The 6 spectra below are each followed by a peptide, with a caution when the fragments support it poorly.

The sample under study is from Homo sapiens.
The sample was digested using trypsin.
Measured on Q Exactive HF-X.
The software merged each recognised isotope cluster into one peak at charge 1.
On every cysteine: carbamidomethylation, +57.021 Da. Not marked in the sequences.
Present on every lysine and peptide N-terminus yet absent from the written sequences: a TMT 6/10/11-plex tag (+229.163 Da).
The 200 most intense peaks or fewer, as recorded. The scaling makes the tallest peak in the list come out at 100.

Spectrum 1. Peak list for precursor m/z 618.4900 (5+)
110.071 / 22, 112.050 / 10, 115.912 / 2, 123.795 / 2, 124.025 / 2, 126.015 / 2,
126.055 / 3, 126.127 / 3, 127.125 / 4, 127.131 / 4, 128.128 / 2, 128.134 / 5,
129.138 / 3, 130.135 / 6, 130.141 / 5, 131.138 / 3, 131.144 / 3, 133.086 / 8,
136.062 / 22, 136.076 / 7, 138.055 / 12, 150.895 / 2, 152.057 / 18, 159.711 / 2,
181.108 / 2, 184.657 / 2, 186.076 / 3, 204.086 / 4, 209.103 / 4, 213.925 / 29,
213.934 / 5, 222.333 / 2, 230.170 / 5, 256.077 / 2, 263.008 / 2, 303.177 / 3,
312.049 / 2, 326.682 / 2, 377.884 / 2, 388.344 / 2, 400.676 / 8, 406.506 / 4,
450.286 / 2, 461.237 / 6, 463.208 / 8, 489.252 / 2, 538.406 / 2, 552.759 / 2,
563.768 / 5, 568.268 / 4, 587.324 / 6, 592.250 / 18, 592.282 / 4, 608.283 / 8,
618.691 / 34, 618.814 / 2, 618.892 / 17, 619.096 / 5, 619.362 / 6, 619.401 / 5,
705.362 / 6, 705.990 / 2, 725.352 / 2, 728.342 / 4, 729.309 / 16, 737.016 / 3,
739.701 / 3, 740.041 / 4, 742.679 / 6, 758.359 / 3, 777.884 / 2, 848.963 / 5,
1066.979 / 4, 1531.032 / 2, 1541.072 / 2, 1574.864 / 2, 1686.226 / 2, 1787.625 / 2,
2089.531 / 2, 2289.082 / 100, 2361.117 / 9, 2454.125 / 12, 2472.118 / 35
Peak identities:
m/z 110.071: immonium H
m/z 126.127: tag reporter
m/z 127.125: tag reporter
m/z 127.131: tag reporter
m/z 128.128: tag reporter
m/z 128.134: tag reporter
m/z 129.138: tag reporter
m/z 130.135: tag reporter
m/z 130.141: tag reporter
m/z 131.138: tag reporter
m/z 131.144: tag reporter
m/z 136.076: immonium Y
m/z 181.108: int. AH-CO
m/z 209.103: int. AH
m/z 230.170: intact tag
m/z 303.177: y2
m/z 400.676: y6(2+)
m/z 461.237: b2
m/z 463.208: y3
m/z 592.250: y4
m/z 705.362: b4
m/z 725.352: b16(3+)
m/z 729.309: y5
m/z 2289.082: b17
Peptide: CAPFYNNRPWRPAEGQDAHECQR, 90%

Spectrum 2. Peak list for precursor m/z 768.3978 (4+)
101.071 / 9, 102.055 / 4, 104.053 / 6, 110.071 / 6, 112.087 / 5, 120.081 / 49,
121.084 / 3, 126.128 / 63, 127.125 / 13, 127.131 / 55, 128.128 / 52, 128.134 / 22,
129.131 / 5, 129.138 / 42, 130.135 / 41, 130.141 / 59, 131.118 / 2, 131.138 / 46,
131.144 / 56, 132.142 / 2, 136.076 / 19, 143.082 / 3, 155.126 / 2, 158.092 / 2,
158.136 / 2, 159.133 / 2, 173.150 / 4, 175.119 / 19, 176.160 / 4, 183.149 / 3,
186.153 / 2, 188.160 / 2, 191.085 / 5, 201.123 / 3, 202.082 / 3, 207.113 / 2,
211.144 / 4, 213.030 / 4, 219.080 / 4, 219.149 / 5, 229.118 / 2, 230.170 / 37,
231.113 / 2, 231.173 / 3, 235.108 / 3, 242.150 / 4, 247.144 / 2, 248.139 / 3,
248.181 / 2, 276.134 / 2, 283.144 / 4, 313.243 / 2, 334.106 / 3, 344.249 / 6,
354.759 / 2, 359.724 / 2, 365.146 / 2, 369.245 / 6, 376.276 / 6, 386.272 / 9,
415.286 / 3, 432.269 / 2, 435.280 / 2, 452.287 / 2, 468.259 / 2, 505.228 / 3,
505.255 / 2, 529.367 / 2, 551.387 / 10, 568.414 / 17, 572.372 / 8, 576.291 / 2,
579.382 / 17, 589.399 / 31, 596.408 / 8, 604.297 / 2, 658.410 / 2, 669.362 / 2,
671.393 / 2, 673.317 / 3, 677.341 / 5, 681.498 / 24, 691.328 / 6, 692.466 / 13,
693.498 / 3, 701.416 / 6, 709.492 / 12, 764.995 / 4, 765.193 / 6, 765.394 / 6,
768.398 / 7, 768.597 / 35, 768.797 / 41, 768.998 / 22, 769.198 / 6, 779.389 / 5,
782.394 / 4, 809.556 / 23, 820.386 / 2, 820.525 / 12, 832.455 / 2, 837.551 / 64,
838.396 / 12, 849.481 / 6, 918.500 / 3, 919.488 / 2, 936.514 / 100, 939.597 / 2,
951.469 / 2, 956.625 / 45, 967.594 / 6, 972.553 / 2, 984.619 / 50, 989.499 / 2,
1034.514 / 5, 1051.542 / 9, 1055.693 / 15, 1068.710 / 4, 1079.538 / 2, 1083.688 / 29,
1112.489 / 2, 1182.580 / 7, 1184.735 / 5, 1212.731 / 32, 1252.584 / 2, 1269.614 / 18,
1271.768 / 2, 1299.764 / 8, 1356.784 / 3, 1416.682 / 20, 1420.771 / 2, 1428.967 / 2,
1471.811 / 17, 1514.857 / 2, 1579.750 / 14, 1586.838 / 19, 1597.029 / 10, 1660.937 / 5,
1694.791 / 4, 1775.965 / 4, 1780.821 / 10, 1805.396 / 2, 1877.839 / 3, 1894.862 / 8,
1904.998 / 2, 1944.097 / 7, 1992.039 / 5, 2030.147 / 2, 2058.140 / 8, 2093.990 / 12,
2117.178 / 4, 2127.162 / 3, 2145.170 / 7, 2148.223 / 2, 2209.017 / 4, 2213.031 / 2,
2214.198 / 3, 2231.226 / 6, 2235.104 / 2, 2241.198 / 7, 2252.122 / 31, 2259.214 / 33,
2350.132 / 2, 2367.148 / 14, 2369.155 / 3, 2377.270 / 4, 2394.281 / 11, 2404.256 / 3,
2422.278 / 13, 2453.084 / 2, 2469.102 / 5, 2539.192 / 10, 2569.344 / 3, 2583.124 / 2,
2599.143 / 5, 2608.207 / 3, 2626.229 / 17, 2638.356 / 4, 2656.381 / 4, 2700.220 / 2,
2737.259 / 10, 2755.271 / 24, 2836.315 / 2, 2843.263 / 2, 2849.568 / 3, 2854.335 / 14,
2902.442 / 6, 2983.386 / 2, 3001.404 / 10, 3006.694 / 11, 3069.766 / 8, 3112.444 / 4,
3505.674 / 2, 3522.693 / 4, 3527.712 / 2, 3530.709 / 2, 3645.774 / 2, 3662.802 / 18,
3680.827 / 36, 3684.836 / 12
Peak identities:
m/z 101.071: immonium Q
m/z 102.055: immonium E
m/z 112.087: immonium R-NH3
m/z 120.081: immonium F
m/z 121.084: immonium F iso1
m/z 126.128: tag reporter
m/z 127.125: tag reporter
m/z 127.131: tag reporter
m/z 128.128: tag reporter
m/z 128.134: tag reporter
m/z 129.131: tag reporter
m/z 129.138: tag reporter
m/z 130.135: tag reporter
m/z 130.141: tag reporter
m/z 131.138: tag reporter
m/z 131.144: tag reporter
m/z 132.142: tag reporter iso1
m/z 158.092: y1-NH3
m/z 175.119: y1
m/z 230.170: intact tag
m/z 231.173: intact tag iso1
m/z 505.228: b2
m/z 505.255: y4
m/z 576.291: y5
m/z 604.297: b3
m/z 673.317: b4-H2O
m/z 677.341: y6
m/z 691.328: b4
m/z 768.398: parent(4+)
m/z 820.386: b5-H2O
m/z 838.396: b5
m/z 1051.542: y19-H2O(2+)
m/z 1079.538: b7
m/z 1660.937: y15
m/z 1775.965: y16
m/z 1904.998: y17
m/z 1992.039: y18
Peptide: CDVSFLQSEDGSGKGAALITAVACR, 90%

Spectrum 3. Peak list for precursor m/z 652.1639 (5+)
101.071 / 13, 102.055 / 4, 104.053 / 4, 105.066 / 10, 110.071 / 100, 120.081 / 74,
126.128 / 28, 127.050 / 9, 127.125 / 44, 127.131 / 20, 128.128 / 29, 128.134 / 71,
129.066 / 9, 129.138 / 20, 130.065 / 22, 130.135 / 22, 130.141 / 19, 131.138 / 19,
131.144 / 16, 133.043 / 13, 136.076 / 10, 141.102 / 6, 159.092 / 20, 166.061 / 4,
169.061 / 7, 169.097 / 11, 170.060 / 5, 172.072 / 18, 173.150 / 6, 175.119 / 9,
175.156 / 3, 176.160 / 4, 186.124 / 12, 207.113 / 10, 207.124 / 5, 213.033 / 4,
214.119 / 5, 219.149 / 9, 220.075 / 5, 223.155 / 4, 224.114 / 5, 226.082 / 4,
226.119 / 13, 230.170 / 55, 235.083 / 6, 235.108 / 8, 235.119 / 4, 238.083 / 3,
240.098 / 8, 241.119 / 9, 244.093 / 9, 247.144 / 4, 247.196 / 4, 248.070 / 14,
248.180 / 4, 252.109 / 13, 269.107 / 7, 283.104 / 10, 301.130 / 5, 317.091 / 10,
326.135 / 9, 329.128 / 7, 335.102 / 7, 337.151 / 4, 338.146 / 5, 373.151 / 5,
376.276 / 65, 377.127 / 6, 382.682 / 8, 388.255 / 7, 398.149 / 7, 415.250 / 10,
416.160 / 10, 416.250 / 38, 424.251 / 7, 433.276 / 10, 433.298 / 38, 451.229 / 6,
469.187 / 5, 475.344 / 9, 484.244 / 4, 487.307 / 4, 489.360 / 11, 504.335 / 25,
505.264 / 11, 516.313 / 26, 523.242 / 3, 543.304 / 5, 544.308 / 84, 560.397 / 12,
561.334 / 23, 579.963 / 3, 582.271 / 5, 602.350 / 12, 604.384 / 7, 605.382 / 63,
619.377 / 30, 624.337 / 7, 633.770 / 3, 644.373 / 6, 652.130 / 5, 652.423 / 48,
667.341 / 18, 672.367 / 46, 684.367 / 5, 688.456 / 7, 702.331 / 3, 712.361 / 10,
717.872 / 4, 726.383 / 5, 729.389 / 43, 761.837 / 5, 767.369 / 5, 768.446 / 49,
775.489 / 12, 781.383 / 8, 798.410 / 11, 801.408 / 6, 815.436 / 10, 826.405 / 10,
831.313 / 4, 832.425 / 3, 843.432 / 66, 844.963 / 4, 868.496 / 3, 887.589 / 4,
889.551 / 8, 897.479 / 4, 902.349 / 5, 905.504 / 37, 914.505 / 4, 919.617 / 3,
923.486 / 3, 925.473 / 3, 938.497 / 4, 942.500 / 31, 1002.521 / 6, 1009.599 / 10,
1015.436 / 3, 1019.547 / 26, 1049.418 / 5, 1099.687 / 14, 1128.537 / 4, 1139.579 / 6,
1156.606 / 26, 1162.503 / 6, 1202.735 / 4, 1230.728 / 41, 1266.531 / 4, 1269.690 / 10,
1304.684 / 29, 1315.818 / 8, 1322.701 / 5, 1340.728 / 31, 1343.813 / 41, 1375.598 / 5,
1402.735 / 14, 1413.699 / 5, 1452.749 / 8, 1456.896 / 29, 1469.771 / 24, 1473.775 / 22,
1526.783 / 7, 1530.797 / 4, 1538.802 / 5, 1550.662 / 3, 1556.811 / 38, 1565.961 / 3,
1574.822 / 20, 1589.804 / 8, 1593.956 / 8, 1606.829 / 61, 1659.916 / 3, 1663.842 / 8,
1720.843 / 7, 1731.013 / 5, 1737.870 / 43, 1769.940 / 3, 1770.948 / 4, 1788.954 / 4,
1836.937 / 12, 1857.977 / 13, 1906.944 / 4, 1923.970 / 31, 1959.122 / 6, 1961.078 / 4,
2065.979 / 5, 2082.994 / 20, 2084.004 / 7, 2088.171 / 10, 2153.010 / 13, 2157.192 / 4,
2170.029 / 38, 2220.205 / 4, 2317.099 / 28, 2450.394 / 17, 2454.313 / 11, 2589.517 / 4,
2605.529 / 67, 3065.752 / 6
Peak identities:
m/z 101.071: immonium Q
m/z 102.055: immonium E
m/z 104.053: immonium M
m/z 110.071: immonium H
m/z 126.128: tag reporter
m/z 127.125: tag reporter
m/z 127.131: tag reporter
m/z 128.128: tag reporter
m/z 128.134: tag reporter
m/z 129.138: tag reporter
m/z 130.135: tag reporter
m/z 130.141: tag reporter
m/z 131.138: tag reporter
m/z 131.144: tag reporter
m/z 133.043: immonium C(cam)
m/z 230.170: intact tag
m/z 376.276: y1
m/z 489.360: y2
m/z 560.397: y3
m/z 688.456: y4
m/z 775.489: y5
m/z 832.425: y12(2+)
m/z 889.551: b4
m/z 923.486: b20(3+)
m/z 1009.599: y7
m/z 1099.687: b6
m/z 1202.735: a7
m/z 1230.728: b7
m/z 1315.818: a8
m/z 1343.813: b8
m/z 1413.699: y10
m/z 1456.896: b9
m/z 1526.783: y11
m/z 1565.961: a10
m/z 1593.956: b10
m/z 1663.842: y12
m/z 1731.013: b11
m/z 1959.122: b13
m/z 2088.171: b14
Peptide: TSNKPLMIIHHLDECPHSQALK, 99%

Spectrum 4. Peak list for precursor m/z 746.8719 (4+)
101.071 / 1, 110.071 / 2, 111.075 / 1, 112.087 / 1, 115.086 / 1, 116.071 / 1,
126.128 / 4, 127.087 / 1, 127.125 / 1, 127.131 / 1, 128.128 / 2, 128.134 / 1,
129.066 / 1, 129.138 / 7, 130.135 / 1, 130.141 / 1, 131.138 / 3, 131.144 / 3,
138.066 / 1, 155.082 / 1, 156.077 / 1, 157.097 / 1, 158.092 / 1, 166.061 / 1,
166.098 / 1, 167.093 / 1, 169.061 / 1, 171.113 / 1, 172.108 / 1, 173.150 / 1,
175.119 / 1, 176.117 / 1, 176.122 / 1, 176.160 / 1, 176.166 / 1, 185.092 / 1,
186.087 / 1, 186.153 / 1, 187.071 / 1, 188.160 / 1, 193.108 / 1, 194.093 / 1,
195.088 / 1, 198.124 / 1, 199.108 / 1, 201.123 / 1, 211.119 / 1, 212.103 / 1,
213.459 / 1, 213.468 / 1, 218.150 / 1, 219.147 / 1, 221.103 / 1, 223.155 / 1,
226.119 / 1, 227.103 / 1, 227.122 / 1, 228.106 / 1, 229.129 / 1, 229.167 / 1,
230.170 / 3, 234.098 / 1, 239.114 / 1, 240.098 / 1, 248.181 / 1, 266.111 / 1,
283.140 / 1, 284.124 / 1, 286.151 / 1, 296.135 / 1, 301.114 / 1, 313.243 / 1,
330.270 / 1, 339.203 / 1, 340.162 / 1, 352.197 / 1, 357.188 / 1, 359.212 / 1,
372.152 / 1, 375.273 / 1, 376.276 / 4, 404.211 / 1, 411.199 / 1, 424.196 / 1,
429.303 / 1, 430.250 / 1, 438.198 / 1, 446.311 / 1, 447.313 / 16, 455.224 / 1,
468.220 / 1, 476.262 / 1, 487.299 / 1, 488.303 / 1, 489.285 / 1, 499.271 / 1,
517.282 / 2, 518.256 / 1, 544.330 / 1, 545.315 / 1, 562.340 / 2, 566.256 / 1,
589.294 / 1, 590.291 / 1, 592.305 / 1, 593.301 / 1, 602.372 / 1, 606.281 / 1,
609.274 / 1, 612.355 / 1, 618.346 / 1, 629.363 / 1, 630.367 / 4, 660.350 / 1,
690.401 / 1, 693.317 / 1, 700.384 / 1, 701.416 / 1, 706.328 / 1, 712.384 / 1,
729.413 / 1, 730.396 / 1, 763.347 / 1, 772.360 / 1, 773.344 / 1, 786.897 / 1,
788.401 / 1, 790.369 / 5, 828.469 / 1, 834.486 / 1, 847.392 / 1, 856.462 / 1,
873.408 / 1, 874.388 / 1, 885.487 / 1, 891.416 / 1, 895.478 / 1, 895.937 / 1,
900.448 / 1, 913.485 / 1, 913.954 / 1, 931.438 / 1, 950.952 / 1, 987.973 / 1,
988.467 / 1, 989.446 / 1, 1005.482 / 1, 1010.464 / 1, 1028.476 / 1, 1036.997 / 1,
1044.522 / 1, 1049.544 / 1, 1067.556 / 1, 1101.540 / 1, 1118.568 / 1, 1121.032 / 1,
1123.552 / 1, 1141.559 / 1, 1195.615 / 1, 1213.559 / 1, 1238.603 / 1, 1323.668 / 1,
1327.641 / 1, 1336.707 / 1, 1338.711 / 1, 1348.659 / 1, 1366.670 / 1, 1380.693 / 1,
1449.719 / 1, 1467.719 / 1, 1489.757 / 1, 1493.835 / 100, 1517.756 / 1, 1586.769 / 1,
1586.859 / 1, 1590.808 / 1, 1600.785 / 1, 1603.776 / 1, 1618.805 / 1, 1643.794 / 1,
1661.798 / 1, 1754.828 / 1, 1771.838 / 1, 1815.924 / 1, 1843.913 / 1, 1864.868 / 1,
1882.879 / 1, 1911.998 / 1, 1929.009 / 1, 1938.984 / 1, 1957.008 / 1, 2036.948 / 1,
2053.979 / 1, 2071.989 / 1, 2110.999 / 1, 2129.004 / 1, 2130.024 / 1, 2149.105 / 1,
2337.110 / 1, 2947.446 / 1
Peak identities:
m/z 101.071: immonium Q
m/z 110.071: immonium H
m/z 111.075: immonium H iso1
m/z 112.087: immonium R-NH3
m/z 126.128: tag reporter
m/z 127.125: tag reporter
m/z 127.131: tag reporter
m/z 128.128: tag reporter
m/z 128.134: tag reporter
m/z 129.138: tag reporter
m/z 130.135: tag reporter
m/z 130.141: tag reporter
m/z 131.138: tag reporter
m/z 131.144: tag reporter
m/z 158.092: y1-NH3
m/z 175.119: y1
m/z 176.122: y1 iso1
m/z 230.170: intact tag
m/z 286.151: y2-H2O
m/z 359.212: b1
m/z 430.250: b2
m/z 489.285: a3
m/z 499.271: b3-H2O
m/z 517.282: b3
m/z 602.372: a4
m/z 606.281: y5
m/z 612.355: b4-H2O
m/z 630.367: b4
m/z 693.317: y6
m/z 772.360: y7-H2O
m/z 773.344: y7-NH3
m/z 790.369: y7
m/z 828.469: a6
m/z 856.462: b6
m/z 873.408: y8-H2O
m/z 874.388: y8-NH3
m/z 885.487: a7
m/z 891.416: y8
m/z 895.478: b7-H2O
m/z 913.485: b7
m/z 913.954: b16-NH3(2+)
m/z 950.952: y17-NH3(2+)
m/z 987.973: y18(2+)
m/z 988.467: y18(2+) iso1
m/z 1010.464: y9-H2O
m/z 1028.476: y9
m/z 1049.544: b9-H2O
m/z 1067.556: b9
m/z 1123.552: y10-H2O
m/z 1141.559: y10
m/z 1195.615: b10
m/z 1323.668: b11
m/z 1348.659: y12-H2O
m/z 1366.670: y12
m/z 1380.693: b12
m/z 1449.719: y13-H2O
m/z 1467.719: y13
m/z 1489.757: a13
m/z 1517.756: b13
m/z 1586.769: y14-H2O
m/z 1590.808: a14
m/z 1600.785: b14-H2O
m/z 1618.805: b14
m/z 1643.794: y15-H2O
m/z 1661.798: y15
m/z 1771.838: y16-H2O
m/z 1815.924: a16
m/z 1843.913: b16
m/z 1929.009: a17
m/z 1938.984: b17-H2O
m/z 1957.008: b17
m/z 2053.979: y19-H2O
m/z 2071.989: y19
m/z 2110.999: y20-H2O
m/z 2129.004: y20
m/z 2130.024: y20 iso1
m/z 2337.110: y22-H2O
Peptide: EASLPEGPGQQGHTPQLHTPSSSQER, 90%

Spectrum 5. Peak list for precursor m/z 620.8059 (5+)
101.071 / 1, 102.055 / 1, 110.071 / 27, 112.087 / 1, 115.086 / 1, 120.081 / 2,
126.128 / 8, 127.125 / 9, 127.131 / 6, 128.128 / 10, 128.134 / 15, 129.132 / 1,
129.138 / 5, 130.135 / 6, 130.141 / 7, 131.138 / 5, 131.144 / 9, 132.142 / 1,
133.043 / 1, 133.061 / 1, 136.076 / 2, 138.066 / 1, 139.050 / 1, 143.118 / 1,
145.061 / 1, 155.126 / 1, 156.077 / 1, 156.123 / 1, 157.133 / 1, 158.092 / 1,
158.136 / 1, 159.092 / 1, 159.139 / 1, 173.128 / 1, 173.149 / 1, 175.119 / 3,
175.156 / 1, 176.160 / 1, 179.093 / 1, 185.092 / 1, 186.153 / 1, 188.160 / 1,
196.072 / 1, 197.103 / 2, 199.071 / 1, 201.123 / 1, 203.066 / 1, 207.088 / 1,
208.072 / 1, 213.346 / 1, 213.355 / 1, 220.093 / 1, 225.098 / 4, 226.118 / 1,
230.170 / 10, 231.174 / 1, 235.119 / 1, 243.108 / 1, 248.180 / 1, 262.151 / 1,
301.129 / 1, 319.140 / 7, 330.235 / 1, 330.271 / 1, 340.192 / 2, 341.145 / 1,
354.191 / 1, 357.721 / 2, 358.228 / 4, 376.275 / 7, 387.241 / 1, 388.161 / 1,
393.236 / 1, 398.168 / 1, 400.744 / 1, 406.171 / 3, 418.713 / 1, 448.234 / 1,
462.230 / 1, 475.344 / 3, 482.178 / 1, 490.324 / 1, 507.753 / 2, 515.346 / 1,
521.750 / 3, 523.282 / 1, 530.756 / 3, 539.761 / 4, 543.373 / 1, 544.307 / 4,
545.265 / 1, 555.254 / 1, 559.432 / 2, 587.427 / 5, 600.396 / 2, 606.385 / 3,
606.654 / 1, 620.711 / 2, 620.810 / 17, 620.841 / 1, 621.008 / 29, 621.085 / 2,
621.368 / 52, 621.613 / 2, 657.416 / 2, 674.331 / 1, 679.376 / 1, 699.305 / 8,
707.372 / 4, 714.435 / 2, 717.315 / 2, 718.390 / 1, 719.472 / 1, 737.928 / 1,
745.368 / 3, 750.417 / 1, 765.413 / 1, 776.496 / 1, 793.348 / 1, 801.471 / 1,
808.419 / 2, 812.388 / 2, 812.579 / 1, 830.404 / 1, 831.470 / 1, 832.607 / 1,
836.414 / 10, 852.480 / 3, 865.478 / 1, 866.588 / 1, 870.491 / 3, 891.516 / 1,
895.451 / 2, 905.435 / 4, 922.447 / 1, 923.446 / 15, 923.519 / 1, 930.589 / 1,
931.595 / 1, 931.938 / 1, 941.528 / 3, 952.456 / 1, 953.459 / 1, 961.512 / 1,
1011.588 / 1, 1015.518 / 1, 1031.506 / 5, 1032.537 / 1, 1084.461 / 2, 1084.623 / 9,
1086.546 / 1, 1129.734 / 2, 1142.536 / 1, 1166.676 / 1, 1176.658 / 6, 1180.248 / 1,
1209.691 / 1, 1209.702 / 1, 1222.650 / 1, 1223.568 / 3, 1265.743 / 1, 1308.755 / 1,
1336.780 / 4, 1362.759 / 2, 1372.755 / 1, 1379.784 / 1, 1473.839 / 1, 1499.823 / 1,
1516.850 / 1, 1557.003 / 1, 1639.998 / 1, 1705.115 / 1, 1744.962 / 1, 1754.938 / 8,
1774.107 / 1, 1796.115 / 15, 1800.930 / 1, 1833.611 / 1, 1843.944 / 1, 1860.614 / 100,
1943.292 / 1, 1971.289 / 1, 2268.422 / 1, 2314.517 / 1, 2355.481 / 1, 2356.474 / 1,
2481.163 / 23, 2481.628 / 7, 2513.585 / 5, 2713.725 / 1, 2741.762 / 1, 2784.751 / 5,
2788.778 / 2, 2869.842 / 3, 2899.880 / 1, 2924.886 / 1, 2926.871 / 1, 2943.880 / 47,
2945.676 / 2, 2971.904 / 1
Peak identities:
m/z 102.055: immonium E
m/z 126.128: tag reporter
m/z 127.125: tag reporter
m/z 127.131: tag reporter
m/z 128.128: tag reporter
m/z 128.134: tag reporter
m/z 129.132: tag reporter
m/z 129.138: tag reporter
m/z 130.135: tag reporter
m/z 130.141: tag reporter
m/z 131.138: tag reporter
m/z 131.144: tag reporter
m/z 132.142: tag reporter iso1
m/z 230.170: intact tag
m/z 231.174: intact tag iso1
m/z 376.275: y1
m/z 515.346: y8(3+)
m/z 559.432: a1
m/z 587.427: b1
m/z 620.810: parent(5+)
m/z 621.008: parent(5+) iso1
m/z 832.607: y3
m/z 1129.734: y6
m/z 1557.003: b8
m/z 1774.107: y10
m/z 1943.292: a10
m/z 1971.289: b10
m/z 2268.422: b13
m/z 2513.585: y15
Peptide: KPTAIKTEGKPAEVKK, 60%; alternatively anything else, 40%

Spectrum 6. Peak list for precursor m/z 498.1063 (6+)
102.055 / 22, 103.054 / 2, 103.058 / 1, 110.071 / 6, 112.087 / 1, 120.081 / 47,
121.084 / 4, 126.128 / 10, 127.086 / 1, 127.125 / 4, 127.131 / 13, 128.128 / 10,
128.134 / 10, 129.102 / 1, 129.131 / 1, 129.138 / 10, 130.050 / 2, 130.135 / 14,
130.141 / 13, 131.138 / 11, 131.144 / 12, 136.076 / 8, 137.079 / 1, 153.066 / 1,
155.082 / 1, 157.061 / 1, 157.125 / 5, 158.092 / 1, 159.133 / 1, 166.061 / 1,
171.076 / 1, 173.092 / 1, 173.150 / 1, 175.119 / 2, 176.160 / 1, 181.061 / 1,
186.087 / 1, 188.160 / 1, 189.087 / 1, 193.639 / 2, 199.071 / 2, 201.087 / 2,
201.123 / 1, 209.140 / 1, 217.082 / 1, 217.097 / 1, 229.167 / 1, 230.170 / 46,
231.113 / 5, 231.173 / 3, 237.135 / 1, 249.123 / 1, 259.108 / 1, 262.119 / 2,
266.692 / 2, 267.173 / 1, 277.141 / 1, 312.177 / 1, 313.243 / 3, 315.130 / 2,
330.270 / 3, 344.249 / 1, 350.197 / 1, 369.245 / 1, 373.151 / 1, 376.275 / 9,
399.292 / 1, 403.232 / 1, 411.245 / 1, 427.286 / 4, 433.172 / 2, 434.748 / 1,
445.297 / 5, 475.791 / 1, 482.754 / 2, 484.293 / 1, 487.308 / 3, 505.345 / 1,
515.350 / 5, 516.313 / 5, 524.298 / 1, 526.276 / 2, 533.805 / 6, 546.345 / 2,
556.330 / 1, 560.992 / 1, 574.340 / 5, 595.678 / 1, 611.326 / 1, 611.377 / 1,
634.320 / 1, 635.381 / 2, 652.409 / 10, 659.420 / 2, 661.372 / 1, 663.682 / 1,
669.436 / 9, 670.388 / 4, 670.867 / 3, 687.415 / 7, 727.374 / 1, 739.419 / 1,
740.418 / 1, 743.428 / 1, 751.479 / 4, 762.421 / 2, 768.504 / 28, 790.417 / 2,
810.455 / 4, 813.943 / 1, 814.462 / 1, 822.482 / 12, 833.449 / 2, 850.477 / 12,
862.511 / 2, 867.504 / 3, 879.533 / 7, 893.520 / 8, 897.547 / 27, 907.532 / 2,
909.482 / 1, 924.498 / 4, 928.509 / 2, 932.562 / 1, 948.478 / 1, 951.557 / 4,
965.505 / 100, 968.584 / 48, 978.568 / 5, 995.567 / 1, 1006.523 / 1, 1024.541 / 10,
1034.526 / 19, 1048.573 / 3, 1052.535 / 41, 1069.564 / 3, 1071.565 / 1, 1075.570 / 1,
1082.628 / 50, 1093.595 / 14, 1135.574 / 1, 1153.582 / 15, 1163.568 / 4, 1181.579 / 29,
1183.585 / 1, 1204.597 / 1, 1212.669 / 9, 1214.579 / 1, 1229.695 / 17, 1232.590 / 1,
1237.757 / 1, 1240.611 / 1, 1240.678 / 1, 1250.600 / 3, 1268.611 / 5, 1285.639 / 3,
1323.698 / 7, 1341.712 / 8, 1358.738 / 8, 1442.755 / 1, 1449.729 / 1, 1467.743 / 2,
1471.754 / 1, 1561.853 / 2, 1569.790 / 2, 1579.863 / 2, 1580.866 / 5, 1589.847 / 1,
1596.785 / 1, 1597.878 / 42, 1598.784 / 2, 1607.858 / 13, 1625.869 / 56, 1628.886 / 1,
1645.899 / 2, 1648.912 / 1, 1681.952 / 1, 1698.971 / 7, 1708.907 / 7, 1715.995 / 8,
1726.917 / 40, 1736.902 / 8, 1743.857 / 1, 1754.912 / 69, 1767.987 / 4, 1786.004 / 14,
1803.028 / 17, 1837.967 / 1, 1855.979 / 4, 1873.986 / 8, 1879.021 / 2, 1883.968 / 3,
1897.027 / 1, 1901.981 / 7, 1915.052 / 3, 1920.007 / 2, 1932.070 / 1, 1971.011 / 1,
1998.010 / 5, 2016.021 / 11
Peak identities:
m/z 102.055: immonium E
m/z 103.058: immonium E iso1
m/z 110.071: immonium H
m/z 112.087: immonium R-NH3
m/z 120.081: immonium F
m/z 121.084: immonium F iso1
m/z 126.128: tag reporter
m/z 127.086: int. PG-CO
m/z 127.125: tag reporter
m/z 127.131: tag reporter
m/z 128.128: tag reporter
m/z 128.134: tag reporter
m/z 129.131: tag reporter
m/z 129.138: tag reporter
m/z 130.135: tag reporter
m/z 130.141: tag reporter
m/z 131.138: tag reporter
m/z 131.144: tag reporter
m/z 136.076: immonium Y
m/z 137.079: immonium Y iso1
m/z 155.082: int. PG
m/z 158.092: int. NA-CO
m/z 173.092: int. AE-CO
m/z 186.087: int. NA
m/z 189.087: int. SE-CO
m/z 193.639: b1(2+)
m/z 199.071: int. SE-H2O
m/z 201.087: int. AE
m/z 209.140: int. VH-CO
m/z 217.082: int. SE
m/z 230.170: intact tag
m/z 231.173: intact tag iso1
m/z 237.135: int. VH
m/z 262.119: int. FN
m/z 266.692: y2(2+)
m/z 267.173: b2(2+)
m/z 315.130: int. NAE
m/z 376.275: y1
m/z 427.286: int. SK-H2O
m/z 433.172: int. PGYD
m/z 445.297: int. SK
m/z 475.791: y6-H2O(2+)
m/z 487.308: int. KE
m/z 505.345: a2
m/z 515.350: y2-NH3
m/z 516.313: b2-NH3
m/z 556.330: int. ESK-H2O
m/z 574.340: int. ESK
m/z 652.409: y3-NH3
m/z 659.420: a4
m/z 661.372: int. SESK
m/z 669.436: y3
m/z 670.388: b4-NH3
m/z 670.867: y9-H2O(2+)
m/z 687.415: b4
m/z 751.479: y4-NH3
m/z 768.504: y4
m/z 822.482: a5
m/z 833.449: b5-NH3
m/z 850.477: b5
m/z 879.533: y5-H2O
m/z 897.547: y5
m/z 948.478: b6-NH3
m/z 951.557: y6-NH3
m/z 965.505: b6
m/z 968.584: y6
m/z 1024.541: a7
m/z 1034.526: b7-H2O
m/z 1052.535: b7
m/z 1082.628: y7
m/z 1153.582: a8
m/z 1163.568: b8-H2O
m/z 1181.579: b8
m/z 1212.669: y8-NH3
m/z 1229.695: y8
m/z 1240.611: a9
m/z 1250.600: b9-H2O
m/z 1268.611: b9
m/z 1341.712: y9-NH3
m/z 1358.738: y9
m/z 1597.878: a10
m/z 1607.858: b10-H2O
m/z 1625.869: b10
m/z 1698.971: y10-NH3
m/z 1715.995: y10
m/z 1726.917: a11
m/z 1736.902: b11-H2O
m/z 1754.912: b11
m/z 1786.004: y11-NH3
m/z 1803.028: y11
m/z 1873.986: a12
m/z 1883.968: b12-H2O
m/z 1901.981: b12
m/z 1915.052: y12-NH3
m/z 1932.070: y12
m/z 1998.010: b13-H2O
m/z 2016.021: b13
Peptide: RFPGYDSESKEFNAEVHRK, 99%